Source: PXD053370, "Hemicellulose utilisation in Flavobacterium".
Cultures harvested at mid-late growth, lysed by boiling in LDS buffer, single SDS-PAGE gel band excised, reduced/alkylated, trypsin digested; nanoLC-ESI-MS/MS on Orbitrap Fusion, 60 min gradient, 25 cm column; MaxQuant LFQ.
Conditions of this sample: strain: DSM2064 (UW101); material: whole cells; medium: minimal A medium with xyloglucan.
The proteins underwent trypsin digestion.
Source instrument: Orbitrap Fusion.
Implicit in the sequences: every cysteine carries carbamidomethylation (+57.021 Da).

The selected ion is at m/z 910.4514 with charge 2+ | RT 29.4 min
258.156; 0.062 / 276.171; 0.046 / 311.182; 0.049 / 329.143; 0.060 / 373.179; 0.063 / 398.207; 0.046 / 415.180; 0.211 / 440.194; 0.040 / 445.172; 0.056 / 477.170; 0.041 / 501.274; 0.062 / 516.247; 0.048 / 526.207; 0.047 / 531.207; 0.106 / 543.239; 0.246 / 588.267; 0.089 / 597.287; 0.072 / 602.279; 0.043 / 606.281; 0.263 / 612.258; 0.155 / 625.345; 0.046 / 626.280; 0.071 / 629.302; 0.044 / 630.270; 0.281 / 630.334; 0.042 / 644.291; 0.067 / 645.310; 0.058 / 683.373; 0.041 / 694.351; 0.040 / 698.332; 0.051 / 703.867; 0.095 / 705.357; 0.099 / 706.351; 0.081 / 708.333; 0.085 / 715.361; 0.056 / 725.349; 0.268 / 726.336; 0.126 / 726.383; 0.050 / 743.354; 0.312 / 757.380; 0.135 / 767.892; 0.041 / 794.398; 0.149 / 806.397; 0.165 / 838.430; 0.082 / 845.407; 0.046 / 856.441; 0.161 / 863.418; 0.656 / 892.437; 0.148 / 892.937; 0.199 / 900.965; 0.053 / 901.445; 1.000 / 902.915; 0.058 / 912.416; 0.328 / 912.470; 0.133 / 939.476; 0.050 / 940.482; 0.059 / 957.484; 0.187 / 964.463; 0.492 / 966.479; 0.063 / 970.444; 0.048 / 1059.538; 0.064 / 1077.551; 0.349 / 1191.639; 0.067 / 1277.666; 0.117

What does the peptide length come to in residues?
Its length is 17 residues.

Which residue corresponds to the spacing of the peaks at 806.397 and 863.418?
The distance between the peaks is 57.021, which fits the residue mass of glycine (G), 57.021.

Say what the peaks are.
* 606.28 = y5
* 806.40 = y7
* 863.42 = y8
* 964.46 = y9
* 1077.55 = y10
* 1277.67 = y12
* 767.89 = y14++
* 415.18 = b4
* 543.24 = b5
* 630.27 = b6
* 743.35 = b7
* 856.44 = b8
* 957.48 = b9
* 258.16 = y2-H2O
* 373.18 = y3-H2O
* 588.27 = y5-H2O
* 845.41 = y8-H2O
* 1059.54 = y10-H2O
* 630.33 = y12-H2O++
* 794.40 = y15-H2O++
* 526.21 = b5-NH3
* 612.26 = b6-H2O
* 725.35 = b7-H2O
* 838.43 = b8-H2O
* 939.48 = b9-H2O
* 602.28 = a6
* 715.36 = a7
* 901.45 = parent-H2O++
* 329.14 = internal AEQ
* 940.48 = b9-H2O isotope

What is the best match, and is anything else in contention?
VDAEQSILTGTVSQDTR (prob. 0.99)

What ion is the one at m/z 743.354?
Peak m/z 743.354 -> b7: the first 7 residues (VDAEQSI), charge 1+.

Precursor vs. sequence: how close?
By calculation the m/z is 910.4552, which means an error of -4.2 ppm.